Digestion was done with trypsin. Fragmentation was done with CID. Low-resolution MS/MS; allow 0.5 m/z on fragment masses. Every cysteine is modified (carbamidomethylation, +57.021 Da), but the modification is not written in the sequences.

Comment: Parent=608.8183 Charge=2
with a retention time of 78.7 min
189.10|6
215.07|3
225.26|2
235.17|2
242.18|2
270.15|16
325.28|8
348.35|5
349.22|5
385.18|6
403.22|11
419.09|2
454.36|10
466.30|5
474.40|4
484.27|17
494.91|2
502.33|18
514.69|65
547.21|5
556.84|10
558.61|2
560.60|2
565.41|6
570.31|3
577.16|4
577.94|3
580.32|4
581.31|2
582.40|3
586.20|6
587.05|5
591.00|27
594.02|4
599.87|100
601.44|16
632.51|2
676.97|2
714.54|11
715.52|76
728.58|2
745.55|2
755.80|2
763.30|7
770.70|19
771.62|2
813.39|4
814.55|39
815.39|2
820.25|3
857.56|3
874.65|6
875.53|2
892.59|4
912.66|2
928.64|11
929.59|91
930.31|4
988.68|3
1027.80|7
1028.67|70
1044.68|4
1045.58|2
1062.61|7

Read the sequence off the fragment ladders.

The precursor at m/z 608.8183 with charge 2+ has a neutral mass of 1215.622 Da.

For the y series, read from the C-terminus and start from water plus a proton (19.018):
y ion 325.28: +306.26 = a gap of unknown composition
y ion 454.36: +129.08 = E
y ion 601.44: +147.08 = F
y ion 715.52: +114.08 = N
y ion 814.55: +99.03 = V
y ion 929.59: +115.04 = D
y ion 1028.67: +99.08 = V
MH+ minus the last y ion: 187.96 = tentatively G + M, or S + T, order unknown

b series, read from the N-terminus, beginning at a proton (1.007):
b2 189.10: +188.09 = tentatively G + M, or S + T, order unknown
b4 403.22: +214.12 = tentatively D + V, or L/I + T, order unknown
b5 502.33: +99.11 = V
b7 763.30: +260.97 = tentatively C(+57.02) + T, or F + N, or M(+15.99) + N, order unknown
b8 892.59: +129.29 = E
b10 1062.61: +170.02 = tentatively A + V, or G + L/I, order unknown
Between the last b ion and the whole peptide (MH+ - H2O): 136.01 = a gap of unknown composition

Putting the steps together: {188.09}VDVNFE{170.02}{136.01}. This is not a full sequence.

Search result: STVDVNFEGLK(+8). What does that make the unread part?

188.09 Da is ST, whose residues add up to 188.080.
170.02 Da is GL, whose residues add up to 170.106.
136.01 Da is K(+8), whose residues add up to 136.109.
Its calculated mass is 1215.623 Da, and the precursor gives 1215.622.

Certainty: 0.99
Peak labels: 325.28 y3 | 454.36 y4 | 601.44 y5 | 715.52 y6 | 814.55 y7 | 929.59 y8 | 1028.67 y9 | 514.69 y9^2 | 565.41 y10^2 | 189.10 b2 | 403.22 b4 | 502.33 b5 | 763.30 b7 | 892.59 b8 | 1062.61 b10 | 270.15 b3-18 | 385.18 b4-18 | 484.27 b5-18 | 1044.68 b10-18 | 599.87 precursor-18^2 | 815.39 y7 iso1